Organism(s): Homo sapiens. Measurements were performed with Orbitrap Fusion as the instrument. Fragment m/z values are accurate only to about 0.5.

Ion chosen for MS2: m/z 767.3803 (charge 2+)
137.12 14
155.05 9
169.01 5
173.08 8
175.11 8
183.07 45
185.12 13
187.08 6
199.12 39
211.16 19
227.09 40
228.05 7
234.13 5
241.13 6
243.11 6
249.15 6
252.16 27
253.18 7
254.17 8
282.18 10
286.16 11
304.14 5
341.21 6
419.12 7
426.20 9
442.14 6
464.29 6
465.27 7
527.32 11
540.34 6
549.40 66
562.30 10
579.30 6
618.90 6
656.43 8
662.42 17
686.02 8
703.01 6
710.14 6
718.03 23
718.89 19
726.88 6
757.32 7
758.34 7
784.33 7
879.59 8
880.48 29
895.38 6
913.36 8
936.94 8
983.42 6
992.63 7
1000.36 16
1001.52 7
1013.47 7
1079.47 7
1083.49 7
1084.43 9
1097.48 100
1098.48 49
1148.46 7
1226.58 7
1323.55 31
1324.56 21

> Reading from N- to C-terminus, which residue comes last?
K (lysine).

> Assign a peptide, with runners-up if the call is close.
PLPEPSEQEGESVK(+8.01) (very high, 99%)

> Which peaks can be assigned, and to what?
m/z 137.12: y(1)-H2O
m/z 155.05: y(1)
m/z 183.07: a(2)
m/z 211.16: b(2)
m/z 254.17: y(2)
m/z 341.21: y(3)
m/z 419.12: b(4)-H2O
m/z 527.32: y(5)
m/z 549.40: y(10)++
m/z 656.43: y(6)
m/z 662.42: y(12)++
m/z 758.34: parent-H2O++
m/z 784.33: y(7)
m/z 895.38: y(8)-H2O
m/z 913.36: y(8)
m/z 983.42: y(9)-NH3
m/z 1000.36: y(9)
m/z 1001.52: y(9) 13C
m/z 1079.47: y(10)-H2O
m/z 1097.48: y(10)
m/z 1098.48: y(10) 13C
m/z 1226.58: y(11)
m/z 1323.55: y(12)
m/z 1324.56: y(12) 13C

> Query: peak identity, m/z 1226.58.
The ion observed at m/z 1226.58 is y(11). It represents the last 11 residues (EPSEQEGESVK), charge 1+.

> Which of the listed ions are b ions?
b2.

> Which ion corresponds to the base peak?
The annotation at m/z 1097.48 is y(10), which stands for the last 10 residues (PSEQEGESVK), charge 1+.